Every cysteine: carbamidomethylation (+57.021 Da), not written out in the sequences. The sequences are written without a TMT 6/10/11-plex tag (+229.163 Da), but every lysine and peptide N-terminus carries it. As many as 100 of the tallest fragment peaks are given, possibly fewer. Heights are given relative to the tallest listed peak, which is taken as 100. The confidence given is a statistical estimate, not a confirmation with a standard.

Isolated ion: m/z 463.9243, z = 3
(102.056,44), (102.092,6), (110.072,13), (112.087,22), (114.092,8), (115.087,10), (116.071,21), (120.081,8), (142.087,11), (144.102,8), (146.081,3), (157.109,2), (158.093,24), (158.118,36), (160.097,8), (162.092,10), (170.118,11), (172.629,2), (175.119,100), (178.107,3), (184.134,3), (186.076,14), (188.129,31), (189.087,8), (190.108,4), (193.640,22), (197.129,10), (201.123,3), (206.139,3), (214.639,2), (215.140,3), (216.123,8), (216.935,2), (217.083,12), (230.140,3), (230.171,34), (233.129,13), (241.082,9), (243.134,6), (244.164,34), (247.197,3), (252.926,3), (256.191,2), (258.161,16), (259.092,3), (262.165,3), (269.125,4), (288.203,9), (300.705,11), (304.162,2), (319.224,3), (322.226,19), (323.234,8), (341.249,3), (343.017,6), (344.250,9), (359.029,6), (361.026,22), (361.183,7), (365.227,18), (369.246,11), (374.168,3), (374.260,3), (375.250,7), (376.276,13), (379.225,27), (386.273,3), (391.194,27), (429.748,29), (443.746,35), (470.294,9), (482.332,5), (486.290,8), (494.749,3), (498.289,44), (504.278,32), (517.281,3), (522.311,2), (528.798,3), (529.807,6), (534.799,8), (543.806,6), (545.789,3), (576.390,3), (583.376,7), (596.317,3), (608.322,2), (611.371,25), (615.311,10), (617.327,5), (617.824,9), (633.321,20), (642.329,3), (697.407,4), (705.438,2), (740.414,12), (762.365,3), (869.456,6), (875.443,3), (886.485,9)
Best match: RELEELSER (50%) / RELEEISER (50%)
Leucine and isoleucine cannot be told apart here.
Observed mass: 1388.751 Da
Annotation (first sequence): 175.119 = y1 +R, 304.162 = y2 +E, 391.194 = y3 +S, 504.278 = y4 +L, 633.321 = y5 +E, 762.365 = y6 +E, 875.443 = y7 +L, 386.273 = b1 +R, 193.640 = b1^2, 258.161 = b2^2 +E, 379.225 = b4^2 +LE, 886.485 = b5 +E, 443.746 = b5^2, 543.806 = b7^2 +LS, 608.322 = b8^2 +E, 157.109 = y1-18, 158.093 = y1-17, 374.168 = y3-17, 615.311 = y5-18, 498.289 = b2-17, 611.371 = b3-17, 740.414 = b4-17, 869.456 = b5-17, 534.799 = b7-18^2, 102.056 = immonium E, 112.087 = immonium R-17, 230.171 = tag ion

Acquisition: Organism of origin: Mus musculus. Sample conditions: strain: C57BL/6 background; material: tibialis anterior muscle; health: mixed: healthy and Duchenne muscular dystrophy models; time: 16 weeks of age; multiplexed genotypes: wild type, mdx, mdx52 (3 mice each); fraction: IEF fraction 52. For digestion, trypsin was used. Mass spectrometer: Q Exactive. Fragmentation method: HCD.